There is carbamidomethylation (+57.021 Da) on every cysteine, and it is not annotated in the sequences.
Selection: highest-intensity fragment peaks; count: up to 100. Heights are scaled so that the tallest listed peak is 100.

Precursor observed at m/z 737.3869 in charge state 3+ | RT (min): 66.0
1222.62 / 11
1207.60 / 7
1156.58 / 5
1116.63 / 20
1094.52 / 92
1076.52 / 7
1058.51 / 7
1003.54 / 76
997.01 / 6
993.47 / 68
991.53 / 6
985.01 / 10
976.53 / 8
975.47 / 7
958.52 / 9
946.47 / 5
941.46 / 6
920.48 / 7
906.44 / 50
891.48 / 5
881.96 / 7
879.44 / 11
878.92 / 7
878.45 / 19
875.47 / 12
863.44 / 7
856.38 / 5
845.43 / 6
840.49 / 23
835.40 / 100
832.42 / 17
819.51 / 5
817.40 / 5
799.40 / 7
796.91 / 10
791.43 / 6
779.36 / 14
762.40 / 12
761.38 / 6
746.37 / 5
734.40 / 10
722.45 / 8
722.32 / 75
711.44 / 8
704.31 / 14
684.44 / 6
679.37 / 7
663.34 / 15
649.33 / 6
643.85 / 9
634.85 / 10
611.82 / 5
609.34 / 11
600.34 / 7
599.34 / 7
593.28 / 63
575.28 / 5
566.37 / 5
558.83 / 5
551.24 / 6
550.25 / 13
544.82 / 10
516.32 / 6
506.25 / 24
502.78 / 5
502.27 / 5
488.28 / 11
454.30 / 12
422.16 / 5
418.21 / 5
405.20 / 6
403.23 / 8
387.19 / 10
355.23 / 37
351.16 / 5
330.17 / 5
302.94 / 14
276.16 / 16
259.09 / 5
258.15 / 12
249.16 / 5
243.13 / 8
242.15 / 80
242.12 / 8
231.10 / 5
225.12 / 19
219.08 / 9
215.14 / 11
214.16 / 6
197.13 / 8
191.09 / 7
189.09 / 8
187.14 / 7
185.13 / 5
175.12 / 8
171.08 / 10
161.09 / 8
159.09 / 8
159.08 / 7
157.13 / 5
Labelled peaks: [(276.16, "y2 +EK"), (405.20, "y3 +E"), (506.25, "y4 +T"), (593.28, "y5 +S"), (722.32, "y6 +E"), (835.40, "y7 +L"), (418.21, "y7²⁺"), (906.44, "y8 +A"), (993.47, "y9 +S"), (1094.52, "y10 +T"), (1207.60, "y11 +I"), (878.92, "y15²⁺"), (985.01, "y17²⁺ +LV"), (242.15, "b2 +LQ"), (355.23, "b3 +L"), (454.30, "b4 +V"), (711.44, "b6 +KE"), (840.49, "b7 +E"), (1003.54, "b8 +Y"), (1116.63, "b9 +I"), (558.83, "b9²⁺"), (609.34, "b10²⁺ +T"), (258.15, "y2-H2O"), (387.19, "y3-H2O"), (704.31, "y6-H2O"), (817.40, "y7-H2O"), (975.47, "y9-H2O"), (1076.52, "y10-H2O"), (225.12, "b2-NH3"), (600.34, "b10-H2O²⁺"), (643.85, "b11-H2O²⁺"), (679.37, "b12-H2O²⁺"), (214.16, "a2"), (157.13, "internal-AL-CO"), (159.08, "internal-SA"), (161.09, "internal-TS-CO"), (171.08, "internal-TS-H2O"), (185.13, "internal-AL"), (187.14, "internal-IT-CO"), (189.09, "internal-TS"), (197.13, "internal-IT-H2O"), (215.14, "internal-IT"), (231.10, "internal-TE"), (243.13, "internal-LE"), (259.09, "internal-EE"), (330.17, "internal-LES"), (422.16, "internal-EEY"), (550.25, "internal-KEEY")]
Matches:
  LQLVKEEYITSALESTEEK 99%
Molecular formula: C97H160N22O36
Monoisotopic mass: 2209.1366 Da
Explained intensity: 71%
Cleavages seen: 15 of 18
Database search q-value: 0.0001
Protein match: Kinesin-like protein KIF11 (KIF11, P52732)
Position in protein: 473-491
Taxon: Homo sapiens
Observed mass: 2209.139 Da

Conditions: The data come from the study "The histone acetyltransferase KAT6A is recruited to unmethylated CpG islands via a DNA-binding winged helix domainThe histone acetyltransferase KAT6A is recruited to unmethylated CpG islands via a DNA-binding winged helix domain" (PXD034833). Derived from Homo sapiens. Sample details: strain: HEK293; material: cells; extract: FLAG immunoprecipitation. Enzyme: trypsin. Precursors were fragmented using HCD; instrument: Q Exactive HF.